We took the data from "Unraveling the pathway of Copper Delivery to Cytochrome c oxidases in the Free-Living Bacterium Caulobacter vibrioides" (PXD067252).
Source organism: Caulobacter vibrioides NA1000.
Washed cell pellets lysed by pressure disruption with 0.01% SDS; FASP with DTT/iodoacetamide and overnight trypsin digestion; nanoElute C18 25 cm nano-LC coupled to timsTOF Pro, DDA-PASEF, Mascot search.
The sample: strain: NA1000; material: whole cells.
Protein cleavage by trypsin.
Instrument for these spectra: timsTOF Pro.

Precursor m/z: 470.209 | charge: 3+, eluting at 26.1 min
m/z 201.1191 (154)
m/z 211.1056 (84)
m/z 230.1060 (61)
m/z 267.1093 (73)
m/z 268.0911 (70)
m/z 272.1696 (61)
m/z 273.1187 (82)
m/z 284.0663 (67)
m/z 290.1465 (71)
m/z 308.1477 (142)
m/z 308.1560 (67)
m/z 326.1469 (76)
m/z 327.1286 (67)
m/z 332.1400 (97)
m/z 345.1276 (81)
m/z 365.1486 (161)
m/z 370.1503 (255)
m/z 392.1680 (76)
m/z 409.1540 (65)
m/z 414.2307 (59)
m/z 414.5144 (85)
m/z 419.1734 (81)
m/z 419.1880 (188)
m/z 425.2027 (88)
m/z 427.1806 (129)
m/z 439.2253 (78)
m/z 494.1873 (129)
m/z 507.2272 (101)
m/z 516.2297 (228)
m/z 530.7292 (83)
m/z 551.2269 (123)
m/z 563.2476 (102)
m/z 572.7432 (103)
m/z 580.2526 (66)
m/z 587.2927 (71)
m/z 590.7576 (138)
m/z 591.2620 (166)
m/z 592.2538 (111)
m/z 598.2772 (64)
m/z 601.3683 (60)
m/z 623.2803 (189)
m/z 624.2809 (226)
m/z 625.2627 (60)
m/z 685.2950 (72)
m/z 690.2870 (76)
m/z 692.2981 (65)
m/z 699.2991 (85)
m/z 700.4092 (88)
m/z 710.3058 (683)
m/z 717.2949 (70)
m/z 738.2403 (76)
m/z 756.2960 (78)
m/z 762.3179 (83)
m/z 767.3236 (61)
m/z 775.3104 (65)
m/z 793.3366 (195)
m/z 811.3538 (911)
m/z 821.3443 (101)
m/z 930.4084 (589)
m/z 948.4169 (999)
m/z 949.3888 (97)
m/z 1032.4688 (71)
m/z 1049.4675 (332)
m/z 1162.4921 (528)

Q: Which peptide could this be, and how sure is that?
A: DLMTHTSGFEDR
Match confidence: 99%
Competing matches: nothing close

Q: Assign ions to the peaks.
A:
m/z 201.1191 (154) n/a
m/z 211.1056 (84) b2-H2O
m/z 230.1060 (61) n/a
m/z 267.1093 (73) n/a
m/z 268.0911 (70) n/a
m/z 272.1696 (61) n/a
m/z 273.1187 (82) y2-NH3
m/z 284.0663 (67) n/a
m/z 290.1465 (71) y2
m/z 308.1477 (142) n/a
m/z 308.1560 (67) n/a
m/z 326.1469 (76) HTS internal
m/z 327.1286 (67) n/a
m/z 332.1400 (97) n/a
m/z 345.1276 (81) n/a
m/z 365.1486 (161) n/a
m/z 370.1503 (255) n/a
m/z 392.1680 (76) n/a
m/z 409.1540 (65) n/a
m/z 414.2307 (59) n/a
m/z 414.5144 (85) n/a
m/z 419.1734 (81) n/a
m/z 419.1880 (188) y3
m/z 425.2027 (88) n/a
m/z 427.1806 (129) n/a
m/z 439.2253 (78) n/a
m/z 494.1873 (129) n/a
m/z 507.2272 (101) n/a
m/z 516.2297 (228) y9-H2O^2
m/z 530.7292 (83) n/a
m/z 551.2269 (123) n/a
m/z 563.2476 (102) n/a
m/z 572.7432 (103) n/a
m/z 580.2526 (66) b5-H2O
m/z 587.2927 (71) n/a
m/z 590.7576 (138) y10^2
m/z 591.2620 (166) y10^2 13C
m/z 592.2538 (111) n/a
m/z 598.2772 (64) n/a
m/z 601.3683 (60) n/a
m/z 623.2803 (189) y5
m/z 624.2809 (226) n/a
m/z 625.2627 (60) n/a
m/z 685.2950 (72) n/a
m/z 690.2870 (76) n/a
m/z 692.2981 (65) y6-H2O
m/z 699.2991 (85) n/a
m/z 700.4092 (88) n/a
m/z 710.3058 (683) y6
m/z 717.2949 (70) n/a
m/z 738.2403 (76) n/a
m/z 756.2960 (78) n/a
m/z 762.3179 (83) n/a
m/z 767.3236 (61) n/a
m/z 775.3104 (65) n/a
m/z 793.3366 (195) y7-H2O
m/z 811.3538 (911) y7
m/z 821.3443 (101) n/a
m/z 930.4084 (589) y8-H2O
m/z 948.4169 (999) y8
m/z 949.3888 (97) n/a
m/z 1032.4688 (71) n/a
m/z 1049.4675 (332) y9
m/z 1162.4921 (528) y10-H2O

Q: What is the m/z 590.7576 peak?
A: m/z 590.7576, ion y10^2, the last 10 residues (MTHTSGFEDR), charge 2+.

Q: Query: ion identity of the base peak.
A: At m/z 948.4169: y8, corresponding to the last 8 residues (HTSGFEDR), charge 1+.

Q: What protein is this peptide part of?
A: Penicillin-binding protein (CCNA_02190, A0A0H3CA22), residues 205 to 216.